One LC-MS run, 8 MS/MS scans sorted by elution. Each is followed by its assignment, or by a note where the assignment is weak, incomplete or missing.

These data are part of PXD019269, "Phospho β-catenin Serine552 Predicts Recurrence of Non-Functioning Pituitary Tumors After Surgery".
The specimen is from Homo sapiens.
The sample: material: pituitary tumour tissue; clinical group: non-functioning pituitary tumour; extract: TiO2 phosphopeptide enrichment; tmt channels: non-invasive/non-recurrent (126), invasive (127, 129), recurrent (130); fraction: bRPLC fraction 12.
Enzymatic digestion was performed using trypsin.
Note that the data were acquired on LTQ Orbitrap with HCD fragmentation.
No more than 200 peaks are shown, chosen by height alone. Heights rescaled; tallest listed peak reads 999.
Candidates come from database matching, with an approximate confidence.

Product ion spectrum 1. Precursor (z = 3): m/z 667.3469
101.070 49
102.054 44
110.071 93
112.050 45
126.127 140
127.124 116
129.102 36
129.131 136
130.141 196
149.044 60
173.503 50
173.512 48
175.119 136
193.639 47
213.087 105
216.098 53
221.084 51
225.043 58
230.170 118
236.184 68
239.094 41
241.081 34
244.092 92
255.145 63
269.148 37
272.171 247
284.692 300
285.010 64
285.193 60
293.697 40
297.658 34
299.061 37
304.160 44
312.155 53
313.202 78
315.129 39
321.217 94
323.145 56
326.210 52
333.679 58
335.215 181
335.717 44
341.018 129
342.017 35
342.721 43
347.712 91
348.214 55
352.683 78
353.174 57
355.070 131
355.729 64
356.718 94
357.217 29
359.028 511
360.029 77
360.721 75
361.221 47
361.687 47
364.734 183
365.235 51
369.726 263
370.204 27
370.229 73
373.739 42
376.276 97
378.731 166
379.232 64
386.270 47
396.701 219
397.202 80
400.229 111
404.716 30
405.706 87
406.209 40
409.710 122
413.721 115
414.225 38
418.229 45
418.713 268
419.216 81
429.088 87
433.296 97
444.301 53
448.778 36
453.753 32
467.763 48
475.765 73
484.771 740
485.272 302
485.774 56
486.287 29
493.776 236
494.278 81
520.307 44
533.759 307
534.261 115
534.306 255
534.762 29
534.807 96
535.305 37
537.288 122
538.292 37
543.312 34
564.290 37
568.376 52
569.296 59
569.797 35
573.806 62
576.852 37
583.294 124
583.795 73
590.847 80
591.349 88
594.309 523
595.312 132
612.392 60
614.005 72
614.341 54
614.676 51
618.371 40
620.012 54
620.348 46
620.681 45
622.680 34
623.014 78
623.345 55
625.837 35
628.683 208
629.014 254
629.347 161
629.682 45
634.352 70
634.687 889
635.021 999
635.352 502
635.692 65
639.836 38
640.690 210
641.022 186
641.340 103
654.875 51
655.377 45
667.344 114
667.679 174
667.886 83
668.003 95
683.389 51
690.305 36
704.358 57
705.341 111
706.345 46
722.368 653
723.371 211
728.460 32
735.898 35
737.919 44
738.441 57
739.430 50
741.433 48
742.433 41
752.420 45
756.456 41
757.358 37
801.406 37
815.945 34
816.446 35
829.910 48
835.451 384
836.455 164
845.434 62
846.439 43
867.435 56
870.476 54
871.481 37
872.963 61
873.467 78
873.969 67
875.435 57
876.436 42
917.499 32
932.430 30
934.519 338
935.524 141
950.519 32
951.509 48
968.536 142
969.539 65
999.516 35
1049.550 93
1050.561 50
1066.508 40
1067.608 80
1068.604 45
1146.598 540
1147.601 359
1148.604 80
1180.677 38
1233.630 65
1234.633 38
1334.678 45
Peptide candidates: {"(tmt)-RLS(ph)TSPDVIQGHQPR": "almost certain, 99%"}
Assignments:
  101.070 imm Q
  110.071 imm H
  126.127 reporter
  127.124 reporter
  129.131 reporter
  130.141 reporter
  175.119 y1
  193.639 b1++
  213.087 internal PD
  230.170 cleaved tag
  255.145 y2-NH3
  269.148 y4++
  272.171 y2
  284.692 b3-H3PO4++
  285.193 b3-H3PO4++ iso1
  297.658 y5++
  312.155 internal PDV
  323.145 internal QGH
  333.679 b3++
  335.215 b4-H3PO4++
  335.717 b4-H3PO4++ iso1
  353.174 y6-NH3++
  361.687 y6++
  378.731 b5-H3PO4++
  379.232 b5-H3PO4++ iso1
  386.270 b1
  400.229 y3
  418.229 y7++
  418.713 b5-H2O++
  419.216 b5-H2O++ iso1
  467.763 y8++
  484.771 b7-H3PO4++
  485.272 b7-H3PO4++ iso1
  485.774 b7-H3PO4++ iso2
  533.759 b7++
  534.261 b7++ iso1
  534.306 b8-H3PO4++
  534.762 b7++ iso2
  534.807 b8-H3PO4++ iso1
  535.305 b8-H3PO4++ iso2
  537.288 y4
  538.292 y4 iso1
  568.376 b3-H3PO4
  573.806 y10++
  583.294 b8++
  583.795 b8++ iso1
  590.847 b9-H3PO4++
  591.349 b9-H3PO4++ iso1
  594.309 y5
  595.312 y5 iso1
  634.687 p-H3PO4+++
  635.021 p-H3PO4+++ iso1
  635.352 p-H3PO4+++ iso2
  635.692 p-H3PO4+++ iso3
  639.836 b9++
  654.875 b10-H3PO4++
  655.377 b10-H3PO4++ iso1
  667.344 p+++
  667.679 p+++ iso1
  683.389 b11-H3PO4++
  705.341 y6-NH3
  706.345 y6-NH3 iso1
  722.368 y6
  723.371 y6 iso1
  756.456 b5-H3PO4
  815.945 b13-H3PO4++
  816.446 b13-H3PO4++ iso1
  835.451 y7
  836.455 y7 iso1
  917.499 y8-NH3
  934.519 y8
  935.524 y8 iso1
  968.536 b7-H3PO4
  969.539 b7-H3PO4 iso1
  1049.550 y9
  1050.561 y9 iso1
  1066.508 b7
  1067.608 b8-H3PO4
  1068.604 b8-H3PO4 iso1
  1146.598 y10
  1147.601 y10 iso1
  1148.604 y10 iso2
  1180.677 b9-H3PO4
  1233.630 y11
  1234.633 y11 iso1
  1334.678 y12

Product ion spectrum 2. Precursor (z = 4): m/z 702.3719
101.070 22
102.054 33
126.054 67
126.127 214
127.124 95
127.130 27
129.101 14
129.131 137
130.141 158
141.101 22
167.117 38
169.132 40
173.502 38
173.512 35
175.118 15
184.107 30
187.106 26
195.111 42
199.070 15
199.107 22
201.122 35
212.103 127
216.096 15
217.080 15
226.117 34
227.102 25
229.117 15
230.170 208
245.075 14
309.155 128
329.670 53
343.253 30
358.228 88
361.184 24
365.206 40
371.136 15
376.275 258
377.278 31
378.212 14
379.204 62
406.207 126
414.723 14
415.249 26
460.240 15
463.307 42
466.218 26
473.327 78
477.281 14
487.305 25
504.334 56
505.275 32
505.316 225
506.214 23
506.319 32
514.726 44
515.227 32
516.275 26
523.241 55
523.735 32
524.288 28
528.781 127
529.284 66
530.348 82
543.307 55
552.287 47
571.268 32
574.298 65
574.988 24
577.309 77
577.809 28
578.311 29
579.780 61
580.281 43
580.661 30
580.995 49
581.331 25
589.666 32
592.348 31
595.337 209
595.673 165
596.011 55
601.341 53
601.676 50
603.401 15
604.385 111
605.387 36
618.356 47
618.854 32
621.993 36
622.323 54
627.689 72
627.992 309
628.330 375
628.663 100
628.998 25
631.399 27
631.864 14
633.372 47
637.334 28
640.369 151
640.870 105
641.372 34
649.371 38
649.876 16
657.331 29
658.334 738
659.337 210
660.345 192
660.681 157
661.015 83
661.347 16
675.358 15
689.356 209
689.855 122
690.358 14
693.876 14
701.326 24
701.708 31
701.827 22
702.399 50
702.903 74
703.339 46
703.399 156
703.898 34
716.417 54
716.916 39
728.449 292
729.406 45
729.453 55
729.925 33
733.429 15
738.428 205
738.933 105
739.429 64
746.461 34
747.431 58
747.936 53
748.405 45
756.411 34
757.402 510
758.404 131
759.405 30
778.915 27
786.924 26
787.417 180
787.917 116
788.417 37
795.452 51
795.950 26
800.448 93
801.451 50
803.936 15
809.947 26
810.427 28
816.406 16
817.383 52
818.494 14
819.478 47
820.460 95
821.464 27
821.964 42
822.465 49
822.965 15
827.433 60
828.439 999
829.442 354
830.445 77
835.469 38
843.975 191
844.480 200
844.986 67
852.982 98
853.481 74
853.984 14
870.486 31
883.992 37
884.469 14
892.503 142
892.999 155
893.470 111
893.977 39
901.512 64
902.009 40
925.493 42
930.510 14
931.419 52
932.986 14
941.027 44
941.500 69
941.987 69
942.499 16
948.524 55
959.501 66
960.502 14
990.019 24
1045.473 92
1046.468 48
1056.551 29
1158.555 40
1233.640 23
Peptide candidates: {"(tmt)-QGQDVAPPPNPVPQRTS(ph)PTGPK(tmt)": "highly likely, 90%", "(tmt)-QGQDVAPPPNPVPQRT(ph)SPTGPK(tmt)": "less likely, 10%"}
Assignments (top candidate):
  101.070 imm Q
  126.127 reporter
  127.124 reporter
  127.130 reporter
  129.131 reporter
  130.141 reporter
  167.117 internal PP-CO
  184.107 internal PN-CO
  195.111 internal PP
  199.107 internal PT
  212.103 internal PN
  226.117 internal PQ
  230.170 cleaved tag
  309.155 internal PPN
  358.228 b1
  376.275 y1
  377.278 y1 iso1
  406.207 internal PPPN
  415.249 b2
  473.327 y2
  505.275 internal PPNPV
  530.348 y3
  543.307 b3
  627.992 y15+++
  628.330 y15+++ iso1
  628.663 y15+++ iso2
  628.998 y15+++ iso3
  631.399 y4
  640.369 y10-H3PO4++
  640.870 y10-H3PO4++ iso1
  641.372 y10-H3PO4++ iso2
  658.334 b4
  659.337 b4 iso1
  689.356 y10++
  689.855 y10++ iso1
  690.358 y10++ iso2
  728.449 y5
  729.406 a5
  729.453 y5 iso1
  738.428 y12-H3PO4++
  738.933 y12-H3PO4++ iso1
  739.429 y12-H3PO4++ iso2
  757.402 b5
  758.404 b5 iso1
  759.405 b5 iso2
  787.417 y12++
  787.917 y12++ iso1
  788.417 y12++ iso2
  795.452 y13-H3PO4++
  795.950 y13-H3PO4++ iso1
  800.448 a6
  801.451 a6 iso1
  810.427 b6-H2O
  828.439 b6
  829.442 b6 iso1
  830.445 b6 iso2
  843.975 y14-H3PO4++
  844.480 y14-H3PO4++ iso1
  844.986 y14-H3PO4++ iso2
  892.503 y15-H3PO4++
  892.999 y15-H3PO4++ iso1
  925.493 b7
  932.986 y15-NH3++
  941.027 y16-H3PO4++
  990.019 y16++
  1233.640 b10

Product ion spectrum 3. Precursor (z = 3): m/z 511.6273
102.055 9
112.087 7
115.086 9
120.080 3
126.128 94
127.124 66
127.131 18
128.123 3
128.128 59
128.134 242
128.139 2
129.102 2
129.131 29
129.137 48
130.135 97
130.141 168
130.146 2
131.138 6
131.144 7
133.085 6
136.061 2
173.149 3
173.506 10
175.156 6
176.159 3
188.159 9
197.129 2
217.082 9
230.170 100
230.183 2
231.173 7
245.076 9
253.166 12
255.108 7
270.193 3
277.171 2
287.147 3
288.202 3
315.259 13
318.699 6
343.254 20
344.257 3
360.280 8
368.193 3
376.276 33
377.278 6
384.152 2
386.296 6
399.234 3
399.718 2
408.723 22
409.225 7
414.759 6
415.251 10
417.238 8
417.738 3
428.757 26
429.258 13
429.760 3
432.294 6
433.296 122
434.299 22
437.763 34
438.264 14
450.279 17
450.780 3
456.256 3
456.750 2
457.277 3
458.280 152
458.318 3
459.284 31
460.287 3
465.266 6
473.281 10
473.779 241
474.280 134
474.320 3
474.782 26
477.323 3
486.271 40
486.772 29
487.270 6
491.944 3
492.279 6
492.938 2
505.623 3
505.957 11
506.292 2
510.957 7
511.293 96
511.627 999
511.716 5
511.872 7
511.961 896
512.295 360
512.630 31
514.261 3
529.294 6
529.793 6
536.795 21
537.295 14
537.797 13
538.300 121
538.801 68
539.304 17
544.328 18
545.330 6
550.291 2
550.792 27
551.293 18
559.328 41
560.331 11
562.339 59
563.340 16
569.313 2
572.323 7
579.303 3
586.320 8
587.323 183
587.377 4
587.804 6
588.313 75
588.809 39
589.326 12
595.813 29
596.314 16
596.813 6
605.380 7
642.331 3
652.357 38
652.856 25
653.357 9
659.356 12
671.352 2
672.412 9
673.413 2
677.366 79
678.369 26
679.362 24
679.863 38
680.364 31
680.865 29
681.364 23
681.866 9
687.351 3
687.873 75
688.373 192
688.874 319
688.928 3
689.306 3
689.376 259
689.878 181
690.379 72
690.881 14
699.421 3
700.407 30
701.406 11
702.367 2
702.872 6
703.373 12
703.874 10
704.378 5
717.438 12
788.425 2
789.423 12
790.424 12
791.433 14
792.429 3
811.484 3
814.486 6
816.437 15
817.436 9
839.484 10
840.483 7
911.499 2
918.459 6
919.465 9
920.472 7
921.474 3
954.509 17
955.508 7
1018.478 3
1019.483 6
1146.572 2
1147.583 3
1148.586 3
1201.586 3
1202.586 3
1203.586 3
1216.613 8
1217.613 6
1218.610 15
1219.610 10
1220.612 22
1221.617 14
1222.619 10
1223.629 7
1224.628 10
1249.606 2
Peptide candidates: {"(tmt)-LDELRDEGK(tmt)": "almost certain, 99%"}
Assignments:
  102.055 imm E
  112.087 imm R-NH3
  126.128 reporter
  127.124 reporter
  127.131 reporter
  128.123 reporter
  128.128 reporter
  128.134 reporter
  128.139 reporter
  129.131 reporter
  129.137 reporter
  130.135 reporter
  130.141 reporter
  130.146 reporter
  131.138 reporter
  131.144 reporter
  217.082 internal DE-CO
  230.170 cleaved tag
  231.173 cleaved tag iso1
  245.076 internal DE
  270.193 internal LR
  315.259 a1
  343.254 b1
  344.257 b1 iso1
  376.276 y1
  377.278 y1 iso1
  399.234 internal ELR
  408.723 y5-NH3++
  409.225 y5-NH3++ iso1
  417.238 y5++
  417.738 y5++ iso1
  428.757 b5++
  429.258 b5++ iso1
  429.760 b5++ iso2
  433.296 y2
  434.299 y2 iso1
  458.280 b2
  459.284 b2 iso1
  460.287 b2 iso2
  465.266 y6-NH3++
  473.779 y6++
  474.280 y6++ iso1
  474.782 y6++ iso2
  486.271 b6++
  486.772 b6++ iso1
  487.270 b6++ iso2
  505.623 p-H2O+++
  511.627 p+++
  511.961 p+++ iso1
  512.295 p+++ iso2
  512.630 p+++ iso3
  514.261 internal DELR
  529.294 y7-H2O++
  529.793 y7-H2O++ iso1
  538.300 y7++
  538.801 y7++ iso1
  539.304 y7++ iso2
  544.328 y3-H2O
  545.330 y3-H2O iso1
  550.792 b7++
  551.293 b7++ iso1
  559.328 a3
  560.331 a3 iso1
  562.339 y3
  563.340 y3 iso1
  569.313 b3-H2O
  579.303 b8++
  587.323 b3
  595.813 y8++
  596.314 y8++ iso1
  596.813 y8++ iso2
  659.356 y4-H2O
  672.412 a4
  673.413 a4 iso1
  677.366 y4
  678.369 y4 iso1
  700.407 b4
  701.406 b4 iso1
  816.437 y5-NH3
  817.436 y5-NH3 iso1
  839.484 b5-NH3
  840.483 b5-NH3 iso1
  954.509 b6-NH3
  955.508 b6-NH3 iso1

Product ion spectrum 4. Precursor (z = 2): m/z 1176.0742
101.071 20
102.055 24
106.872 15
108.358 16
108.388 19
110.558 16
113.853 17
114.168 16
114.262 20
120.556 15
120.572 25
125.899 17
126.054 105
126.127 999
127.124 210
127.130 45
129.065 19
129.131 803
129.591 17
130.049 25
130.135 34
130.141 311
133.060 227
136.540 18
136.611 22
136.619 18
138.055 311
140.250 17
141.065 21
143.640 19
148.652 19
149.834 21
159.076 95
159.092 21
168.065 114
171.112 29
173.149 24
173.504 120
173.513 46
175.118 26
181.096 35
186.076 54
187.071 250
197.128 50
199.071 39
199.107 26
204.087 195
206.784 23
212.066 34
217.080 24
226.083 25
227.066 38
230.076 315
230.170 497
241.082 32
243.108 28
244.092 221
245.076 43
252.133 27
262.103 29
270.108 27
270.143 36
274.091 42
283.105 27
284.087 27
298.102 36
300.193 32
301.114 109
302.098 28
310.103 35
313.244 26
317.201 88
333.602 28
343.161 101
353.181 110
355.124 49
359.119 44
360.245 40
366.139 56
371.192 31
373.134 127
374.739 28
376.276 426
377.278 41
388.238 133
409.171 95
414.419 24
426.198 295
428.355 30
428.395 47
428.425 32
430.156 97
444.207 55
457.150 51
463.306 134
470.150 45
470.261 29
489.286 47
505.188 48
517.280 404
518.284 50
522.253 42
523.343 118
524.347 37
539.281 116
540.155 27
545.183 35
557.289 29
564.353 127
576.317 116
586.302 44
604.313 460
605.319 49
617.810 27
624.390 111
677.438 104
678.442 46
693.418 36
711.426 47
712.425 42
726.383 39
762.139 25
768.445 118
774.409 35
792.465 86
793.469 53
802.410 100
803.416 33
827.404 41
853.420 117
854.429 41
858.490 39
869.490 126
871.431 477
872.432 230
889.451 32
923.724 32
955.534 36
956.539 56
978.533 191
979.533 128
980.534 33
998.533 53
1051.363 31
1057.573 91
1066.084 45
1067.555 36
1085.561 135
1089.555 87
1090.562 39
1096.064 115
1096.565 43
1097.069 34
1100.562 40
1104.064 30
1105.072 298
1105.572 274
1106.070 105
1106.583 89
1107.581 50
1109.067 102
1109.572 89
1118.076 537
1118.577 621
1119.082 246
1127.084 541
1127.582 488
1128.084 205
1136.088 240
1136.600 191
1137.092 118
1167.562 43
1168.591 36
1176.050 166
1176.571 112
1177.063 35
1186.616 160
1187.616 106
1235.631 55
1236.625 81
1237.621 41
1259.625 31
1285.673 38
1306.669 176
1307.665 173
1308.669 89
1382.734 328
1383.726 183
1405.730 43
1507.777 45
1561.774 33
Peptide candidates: {"(tmt)-SAESPTS(ph)PVTSETGSTFK(tmt)": "almost certain, 98%"}
Assignments:
  102.055 imm E
  126.127 reporter
  127.124 reporter
  127.130 reporter
  129.131 reporter
  130.135 reporter
  130.141 reporter
  230.170 cleaved tag
  317.201 b1
  360.245 a2
  376.276 y1
  377.278 y1 iso1
  388.238 b2
  489.286 a3
  517.280 b3
  518.284 b3 iso1
  523.343 y2
  524.347 y2 iso1
  576.317 a4
  586.302 b4-H2O
  604.313 b4
  605.319 b4 iso1
  624.390 y3
  693.418 y4-H2O
  711.426 y4
  712.425 y4 iso1
  726.383 y12-H3PO4++
  768.445 y5
  802.410 b6
  803.416 b6 iso1
  869.490 y6
  871.431 b7-H3PO4
  872.432 b7-H3PO4 iso1
  998.533 y7
  1067.555 b9-H3PO4
  1085.561 y8
  1127.084 p-H3PO4++
  1127.582 p-H3PO4++ iso1
  1128.084 p-H3PO4++ iso2
  1167.562 p-NH3++
  1186.616 y9
  1187.616 y9 iso1
  1285.673 y10
  1382.734 y11
  1383.726 y11 iso1

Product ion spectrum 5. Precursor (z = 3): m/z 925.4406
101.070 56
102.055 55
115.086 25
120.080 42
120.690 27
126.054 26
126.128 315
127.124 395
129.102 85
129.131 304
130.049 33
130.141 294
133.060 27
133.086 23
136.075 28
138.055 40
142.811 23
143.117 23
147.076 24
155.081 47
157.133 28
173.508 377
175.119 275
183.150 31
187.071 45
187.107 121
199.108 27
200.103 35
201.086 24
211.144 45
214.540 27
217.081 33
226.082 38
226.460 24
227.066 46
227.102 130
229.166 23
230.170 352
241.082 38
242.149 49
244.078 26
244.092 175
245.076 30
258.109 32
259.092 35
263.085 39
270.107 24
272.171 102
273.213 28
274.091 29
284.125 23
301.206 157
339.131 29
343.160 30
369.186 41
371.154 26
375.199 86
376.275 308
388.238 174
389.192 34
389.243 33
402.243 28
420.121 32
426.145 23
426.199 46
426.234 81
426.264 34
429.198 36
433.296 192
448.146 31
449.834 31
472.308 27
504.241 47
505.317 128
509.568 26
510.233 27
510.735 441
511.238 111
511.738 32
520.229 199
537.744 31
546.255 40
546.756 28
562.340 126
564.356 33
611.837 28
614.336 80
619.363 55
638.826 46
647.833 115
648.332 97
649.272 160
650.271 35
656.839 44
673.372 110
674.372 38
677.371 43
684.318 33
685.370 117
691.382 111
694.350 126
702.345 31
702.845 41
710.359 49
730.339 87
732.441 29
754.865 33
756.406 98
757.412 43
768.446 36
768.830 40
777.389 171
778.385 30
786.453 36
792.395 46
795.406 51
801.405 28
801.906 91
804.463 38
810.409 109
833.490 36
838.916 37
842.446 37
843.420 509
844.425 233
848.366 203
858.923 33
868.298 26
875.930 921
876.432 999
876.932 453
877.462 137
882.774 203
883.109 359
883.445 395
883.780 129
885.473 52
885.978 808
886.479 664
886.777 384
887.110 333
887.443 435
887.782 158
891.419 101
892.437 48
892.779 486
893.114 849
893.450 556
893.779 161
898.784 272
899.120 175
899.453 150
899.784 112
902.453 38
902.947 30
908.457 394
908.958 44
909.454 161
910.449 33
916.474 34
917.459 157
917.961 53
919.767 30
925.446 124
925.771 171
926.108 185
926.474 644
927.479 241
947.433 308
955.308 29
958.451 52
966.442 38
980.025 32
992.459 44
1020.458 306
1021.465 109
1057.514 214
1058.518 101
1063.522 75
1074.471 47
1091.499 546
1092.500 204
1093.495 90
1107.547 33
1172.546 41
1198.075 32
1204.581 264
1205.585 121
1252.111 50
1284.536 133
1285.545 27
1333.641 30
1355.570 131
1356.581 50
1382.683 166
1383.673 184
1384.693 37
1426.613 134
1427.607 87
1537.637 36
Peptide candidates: {"(tmt)-ASPEAAST(ph)PRDPIDVDLPEEAER": "about even, 50%", "(tmt)-ASPEAAS(ph)TPRDPIDVDLPEEAER": "about even, 45%"}
Assignments (top candidate):
  102.055 imm E
  126.128 reporter
  127.124 reporter
  129.131 reporter
  130.141 reporter
  175.119 y1
  230.170 cleaved tag
  273.213 a1
  301.206 b1
  369.186 internal PRD
  375.199 y3
  388.238 b2
  389.243 b2 iso1
  504.241 y4
  614.336 b4
  647.833 b11-H3PO4++
  648.332 b11-H3PO4++ iso1
  685.370 b5
  694.350 internal PRDPID
  730.339 y6
  756.406 b6
  757.412 b6 iso1
  810.409 b14-H3PO4++
  843.420 y7
  844.425 y7 iso1
  875.930 y15++
  876.432 y15++ iso1
  876.932 y15++ iso2
  892.779 p-H3PO4+++
  893.114 p-H3PO4+++ iso1
  893.450 p-H3PO4+++ iso2
  893.779 p-H3PO4+++ iso3
  917.459 b16-H3PO4++
  917.961 b16-H3PO4++ iso1
  919.767 p-NH3+++
  925.446 p+++
  958.451 y8
  966.442 b16++
  1057.514 y9
  1058.518 y9 iso1
  1172.546 y10
  1382.683 y12

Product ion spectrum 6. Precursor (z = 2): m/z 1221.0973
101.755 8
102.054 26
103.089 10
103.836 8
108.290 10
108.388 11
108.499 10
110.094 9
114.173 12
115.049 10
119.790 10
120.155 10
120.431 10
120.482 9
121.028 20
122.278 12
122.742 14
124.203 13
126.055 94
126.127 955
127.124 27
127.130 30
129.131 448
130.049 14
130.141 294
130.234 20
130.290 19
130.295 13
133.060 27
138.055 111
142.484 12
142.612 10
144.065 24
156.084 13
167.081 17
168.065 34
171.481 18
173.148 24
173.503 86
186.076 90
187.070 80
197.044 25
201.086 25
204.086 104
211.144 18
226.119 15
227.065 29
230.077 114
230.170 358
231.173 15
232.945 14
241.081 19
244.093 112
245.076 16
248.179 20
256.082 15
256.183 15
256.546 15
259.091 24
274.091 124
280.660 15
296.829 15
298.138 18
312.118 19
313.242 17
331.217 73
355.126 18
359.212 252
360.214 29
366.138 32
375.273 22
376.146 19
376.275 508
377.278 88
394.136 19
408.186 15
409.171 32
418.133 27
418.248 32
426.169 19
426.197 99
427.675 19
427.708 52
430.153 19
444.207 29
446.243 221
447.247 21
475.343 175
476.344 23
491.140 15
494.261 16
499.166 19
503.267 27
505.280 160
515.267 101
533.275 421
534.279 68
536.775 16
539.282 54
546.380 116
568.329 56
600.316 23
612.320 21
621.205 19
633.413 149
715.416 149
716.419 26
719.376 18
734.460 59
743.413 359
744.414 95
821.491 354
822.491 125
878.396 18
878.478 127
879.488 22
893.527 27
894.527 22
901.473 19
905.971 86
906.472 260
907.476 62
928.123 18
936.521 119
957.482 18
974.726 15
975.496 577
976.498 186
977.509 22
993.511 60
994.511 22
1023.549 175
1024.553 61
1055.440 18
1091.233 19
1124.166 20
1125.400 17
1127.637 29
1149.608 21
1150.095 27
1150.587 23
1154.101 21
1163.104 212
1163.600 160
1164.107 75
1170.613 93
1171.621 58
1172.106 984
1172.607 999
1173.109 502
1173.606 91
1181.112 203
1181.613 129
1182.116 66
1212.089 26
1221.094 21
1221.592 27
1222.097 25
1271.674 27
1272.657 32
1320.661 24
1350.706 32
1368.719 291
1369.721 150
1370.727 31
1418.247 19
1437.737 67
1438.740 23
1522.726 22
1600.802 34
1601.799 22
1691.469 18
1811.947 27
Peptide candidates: {"(tmt)-ESSPLYS(ph)PTFSDSTSAVK(tmt)": "almost certain, 99%"}
Assignments:
  102.054 imm E
  126.127 reporter
  127.124 reporter
  127.130 reporter
  129.131 reporter
  130.141 reporter
  211.144 internal PL
  230.170 cleaved tag
  231.173 cleaved tag iso1
  331.217 a1
  359.212 b1
  360.214 b1 iso1
  376.275 y1
  377.278 y1 iso1
  418.248 a2
  446.243 b2
  447.247 b2 iso1
  475.343 y2
  476.344 y2 iso1
  505.280 a3
  515.267 b3-H2O
  533.275 b3
  534.279 b3 iso1
  546.380 y3
  612.320 b4-H2O
  633.413 y4
  715.416 a5
  716.419 a5 iso1
  719.376 y12-H3PO4++
  734.460 y5
  743.413 b5
  744.414 b5 iso1
  821.491 y6
  822.491 y6 iso1
  878.478 a6
  879.488 a6 iso1
  905.971 y15-H3PO4++
  906.472 b6
  907.476 b6 iso1
  936.521 y7
  975.496 b7-H3PO4
  976.498 b7-H3PO4 iso1
  977.509 b7-H3PO4 iso2
  1023.549 y8
  1024.553 y8 iso1
  1170.613 y9
  1171.621 y9 iso1
  1172.106 p-H3PO4++
  1172.607 p-H3PO4++ iso1
  1173.109 p-H3PO4++ iso2
  1173.606 p-H3PO4++ iso3
  1212.089 p-H2O++
  1221.094 p++
  1221.592 p++ iso1
  1222.097 p++ iso2
  1271.674 y10
  1320.661 b10-H3PO4
  1350.706 y11-H2O
  1368.719 y11
  1369.721 y11 iso1
  1370.727 y11 iso2
  1437.737 y12-H3PO4
  1438.740 y12-H3PO4 iso1
  1522.726 b12-H3PO4
  1600.802 y13-H3PO4
  1601.799 y13-H3PO4 iso1

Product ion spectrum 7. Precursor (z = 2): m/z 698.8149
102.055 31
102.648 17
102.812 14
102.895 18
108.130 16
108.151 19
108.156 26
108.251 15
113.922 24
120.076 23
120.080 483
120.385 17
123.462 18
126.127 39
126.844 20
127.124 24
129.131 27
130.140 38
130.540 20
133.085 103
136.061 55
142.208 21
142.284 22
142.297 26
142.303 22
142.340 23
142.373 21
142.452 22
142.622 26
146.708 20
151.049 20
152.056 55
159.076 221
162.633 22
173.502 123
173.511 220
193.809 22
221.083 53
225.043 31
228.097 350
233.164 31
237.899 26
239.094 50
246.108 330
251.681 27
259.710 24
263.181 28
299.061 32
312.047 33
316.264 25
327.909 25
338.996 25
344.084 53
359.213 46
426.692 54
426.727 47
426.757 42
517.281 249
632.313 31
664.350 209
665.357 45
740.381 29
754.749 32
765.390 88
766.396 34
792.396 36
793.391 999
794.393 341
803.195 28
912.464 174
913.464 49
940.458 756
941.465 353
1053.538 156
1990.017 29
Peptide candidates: {"(tmt)-ESAFEFLSS(ph)A": "more likely than not, 80%", "(tmt)-ESAFEFLS(ph)SA": "less likely, 20%"}
Assignments (top candidate):
  102.055 imm E
  120.080 imm F
  126.127 reporter
  127.124 reporter
  129.131 reporter
  130.140 reporter
  159.076 y2-H3PO4
  246.108 y3-H3PO4
  344.084 y3
  359.213 b1
  517.281 b3
  664.350 b4
  665.357 b4 iso1
  765.390 a5
  766.396 a5 iso1
  793.391 b5
  794.393 b5 iso1
  912.464 a6
  913.464 a6 iso1
  940.458 b6
  941.465 b6 iso1
  1053.538 b7

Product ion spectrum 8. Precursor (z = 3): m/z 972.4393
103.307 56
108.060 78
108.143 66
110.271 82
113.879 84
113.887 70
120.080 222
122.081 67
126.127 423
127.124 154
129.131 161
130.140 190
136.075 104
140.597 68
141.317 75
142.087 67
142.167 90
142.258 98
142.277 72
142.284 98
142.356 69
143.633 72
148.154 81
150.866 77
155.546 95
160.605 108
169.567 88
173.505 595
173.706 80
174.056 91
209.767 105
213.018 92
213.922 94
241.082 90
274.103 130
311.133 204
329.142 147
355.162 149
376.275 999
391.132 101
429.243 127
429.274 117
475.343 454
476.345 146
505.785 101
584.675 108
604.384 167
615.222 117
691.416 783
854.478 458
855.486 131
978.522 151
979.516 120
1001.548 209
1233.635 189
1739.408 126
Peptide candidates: {"(ac)-AASGESGTSGGGGSTEEAFMTFYSEVK(tmt)": "highly likely, 90%"}
Assignments:
  120.080 imm F
  126.127 reporter
  127.124 reporter
  129.131 reporter
  130.140 reporter
  136.075 imm Y
  274.103 internal SGE
  311.133 b4-H2O
  329.142 b4
  376.275 y1
  475.343 y2
  476.345 y2 iso1
  604.384 y3
  691.416 y4
  854.478 y5
  855.486 y5 iso1
  1001.548 y6
  1233.635 y8